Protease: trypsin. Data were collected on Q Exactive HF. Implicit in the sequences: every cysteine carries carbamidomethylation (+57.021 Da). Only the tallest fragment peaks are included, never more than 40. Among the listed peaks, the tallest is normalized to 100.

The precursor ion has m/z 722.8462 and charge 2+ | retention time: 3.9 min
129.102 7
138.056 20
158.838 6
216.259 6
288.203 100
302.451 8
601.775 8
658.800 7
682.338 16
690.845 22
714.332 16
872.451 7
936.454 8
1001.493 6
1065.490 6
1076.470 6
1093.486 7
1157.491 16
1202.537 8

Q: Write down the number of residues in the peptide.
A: Residues: 11.

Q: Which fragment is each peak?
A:
| m/z | ion |
|---|---|
| 288.20 | y2 |
| 936.45 | y7 |
| 1065.49 | y8 |
| 601.78 | y9 2+ |
| 658.80 | y10 2+ |
| 1157.49 | b9 |
| 872.45 | y7-CH4SO |
| 1001.49 | y8-CH4SO |
| 1093.49 | b9-CH4SO |
| 690.85 | parent-CH4SO 2+ |
| 714.33 | parent-NH3 2+ |

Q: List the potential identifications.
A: KNHEEEM[Oxidation]KDLR
Chance of being right: 99%
Other contenders: none